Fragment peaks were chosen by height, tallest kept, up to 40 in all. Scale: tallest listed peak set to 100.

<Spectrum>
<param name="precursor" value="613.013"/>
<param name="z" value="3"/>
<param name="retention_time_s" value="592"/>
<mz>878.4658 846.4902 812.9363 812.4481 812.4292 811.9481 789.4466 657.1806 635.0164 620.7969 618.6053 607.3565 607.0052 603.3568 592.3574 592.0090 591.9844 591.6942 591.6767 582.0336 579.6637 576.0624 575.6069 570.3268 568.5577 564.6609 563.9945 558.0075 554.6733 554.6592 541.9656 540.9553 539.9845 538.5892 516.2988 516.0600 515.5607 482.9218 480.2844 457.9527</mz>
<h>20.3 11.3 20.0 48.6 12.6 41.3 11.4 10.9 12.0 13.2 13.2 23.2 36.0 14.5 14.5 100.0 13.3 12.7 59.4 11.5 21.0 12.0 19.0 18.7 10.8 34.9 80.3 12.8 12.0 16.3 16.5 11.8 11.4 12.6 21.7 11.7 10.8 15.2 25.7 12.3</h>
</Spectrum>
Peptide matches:
1. TLSKSDAKKAASKM[Oxidation]LLE (tentative)
Peak annotations: 878.47 [y8+]; 603.36 [y11++]; 811.95 [y15++]; 480.28 [b9++]; 591.68 [precursor-CH4SO+++]; 607.01 [precursor-H2O+++]; 592.01 [precursor-CH4SO+++ 13C]; 812.45 [y15++ 13C]

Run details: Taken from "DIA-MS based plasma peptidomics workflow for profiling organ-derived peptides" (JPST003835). The sample derives from Mus musculus. The sample: material: liver; extract: endogenous peptide extract. Proteolytic digestion was not part of the sample preparation. Note that the instrument was timsTOF HT.